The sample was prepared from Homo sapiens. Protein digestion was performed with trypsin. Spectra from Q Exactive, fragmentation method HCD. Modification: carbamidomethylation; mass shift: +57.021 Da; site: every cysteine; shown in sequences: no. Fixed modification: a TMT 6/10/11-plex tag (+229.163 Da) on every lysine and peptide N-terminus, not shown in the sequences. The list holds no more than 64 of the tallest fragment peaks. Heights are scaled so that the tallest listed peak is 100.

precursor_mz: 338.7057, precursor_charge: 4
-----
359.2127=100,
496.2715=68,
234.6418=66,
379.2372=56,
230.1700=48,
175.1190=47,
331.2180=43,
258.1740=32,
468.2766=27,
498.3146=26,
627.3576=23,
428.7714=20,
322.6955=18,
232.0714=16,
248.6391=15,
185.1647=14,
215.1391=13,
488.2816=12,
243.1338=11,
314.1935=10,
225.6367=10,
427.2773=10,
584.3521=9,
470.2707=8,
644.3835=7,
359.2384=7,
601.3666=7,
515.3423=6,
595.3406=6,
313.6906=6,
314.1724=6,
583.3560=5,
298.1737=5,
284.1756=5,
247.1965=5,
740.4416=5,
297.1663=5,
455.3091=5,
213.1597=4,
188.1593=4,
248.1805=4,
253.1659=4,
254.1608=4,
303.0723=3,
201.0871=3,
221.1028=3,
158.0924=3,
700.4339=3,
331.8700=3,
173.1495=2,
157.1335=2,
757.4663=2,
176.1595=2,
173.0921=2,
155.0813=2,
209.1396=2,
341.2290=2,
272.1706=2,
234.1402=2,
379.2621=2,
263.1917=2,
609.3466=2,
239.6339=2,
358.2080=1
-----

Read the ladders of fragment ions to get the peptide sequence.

From precursor m/z 338.7057 and charge 4+, the neutral mass comes to 1350.794 Da.

y-ion ladder, read starting at the C-terminus, from H2O plus a proton (19.018):
y1 175.1190: +156.1012 = R
y2 331.2180: +156.0990 = R
y4 515.3423: +184.1243 = a gap that could be A + L/I
y5 644.3835: +129.0412 = E
y6 757.4663: +113.0828 = L/I
Subtracting the last y ion from MH+: 594.33 = a gap, left open

Here is the b series, read from the N-terminus and starting from a proton (1.007):
b1 359.2127: +358.2054 = E with the terminal +229.16
b2 496.2715: +137.0588 = H
b3 595.3406: +99.0691 = V

The steps fix EHVLE[184.1243 Da]RR, where a mass stands for residues that they leave open. Read L as L or I.

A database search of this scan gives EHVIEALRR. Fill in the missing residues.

184.1243: AL, 184.121 by calculation
The peptide's calculated mass is 1350.793 Da.

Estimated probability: 99%
Annotation:
359.2127	b1
496.2715	b2
379.2372	y6^2
230.1700	cleaved tag
175.1190	y1
331.2180	y2
258.1740	y4^2
468.2766	a2
498.3146	y4-NH3
627.3576	y5-NH3
428.7714	y7^2
322.6955	y5^2
248.6391	b2^2
185.1647	internal VI-CO
215.1391	internal IE-CO
243.1338	internal IE
314.1935	y2-NH3
427.2773	y3-NH3
470.2707	internal EALR
644.3835	y5
515.3423	y4
595.3406	b3
313.6906	y5-H2O^2
314.1724	internal IEA
298.1737	b3^2
740.4416	y6-NH3
213.1597	internal VI
201.0871	internal EA
158.0924	y1-NH3
331.8700	y8^3
757.4663	y6
173.0921	internal EA-CO
341.2290	internal ALR
239.6339	b2-H2O^2